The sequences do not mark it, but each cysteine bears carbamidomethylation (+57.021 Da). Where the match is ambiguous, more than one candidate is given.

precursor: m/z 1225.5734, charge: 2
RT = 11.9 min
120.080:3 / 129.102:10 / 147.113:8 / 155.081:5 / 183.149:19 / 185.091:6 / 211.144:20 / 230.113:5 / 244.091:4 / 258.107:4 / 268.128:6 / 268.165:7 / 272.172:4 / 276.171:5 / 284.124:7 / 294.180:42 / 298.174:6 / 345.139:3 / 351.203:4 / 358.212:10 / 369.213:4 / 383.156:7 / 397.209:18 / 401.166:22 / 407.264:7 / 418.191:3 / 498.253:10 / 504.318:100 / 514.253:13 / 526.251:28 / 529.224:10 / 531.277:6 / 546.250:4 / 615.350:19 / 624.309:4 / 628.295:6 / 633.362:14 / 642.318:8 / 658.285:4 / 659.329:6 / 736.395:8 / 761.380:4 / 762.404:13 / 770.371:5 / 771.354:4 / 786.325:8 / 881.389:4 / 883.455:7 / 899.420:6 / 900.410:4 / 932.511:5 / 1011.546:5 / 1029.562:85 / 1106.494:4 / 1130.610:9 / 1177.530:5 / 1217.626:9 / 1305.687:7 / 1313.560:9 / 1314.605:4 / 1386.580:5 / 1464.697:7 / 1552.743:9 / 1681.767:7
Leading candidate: LPSTDQQESCSSTPGLEEPLFK (secure, 99%)
PTMs: only the fixed ones
Precursor mass error: +0.1 ppm
Matched intensity: 78%
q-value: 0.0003
Precursor neutral mass: 2449.132 Da
Peaks accounted for:
147.113  y1
294.180  y2
407.264  y3
504.318  y4
633.362  y5
762.404  y6
932.511  y8
1029.562  y9
1130.610  y10
1217.626  y11
1464.697  y13
211.144  b2
298.174  b3
514.253  b5
642.318  b6
770.371  b7
899.420  b8
129.102  y1-H2O
276.171  y2-H2O
615.350  y5-H2O
1011.546  y9-H2O
624.309  b6-H2O
881.389  b8-H2O
183.149  a2
155.081  int(PG)
185.091  int(PS)
230.113  int(QE-CO)
244.091  int(DQ)
258.107  int(QE)
268.165  int(PGL)
345.139  int(TDQ)
358.212  int(PLF)
369.213  int(TPGL)
397.209  int(PGLE)
401.166  int(PSTD)
526.251  int(PGLEE)
529.224  int(PSTDQ)
120.080  immonium F

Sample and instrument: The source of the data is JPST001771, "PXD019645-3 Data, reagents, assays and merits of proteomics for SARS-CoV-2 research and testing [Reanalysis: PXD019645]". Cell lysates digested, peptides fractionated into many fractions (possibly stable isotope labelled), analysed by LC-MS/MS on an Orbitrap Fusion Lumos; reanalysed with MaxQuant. Experimental condition: material: cells. Proteins were digested with trypsin. Measured on Orbitrap Fusion Lumos.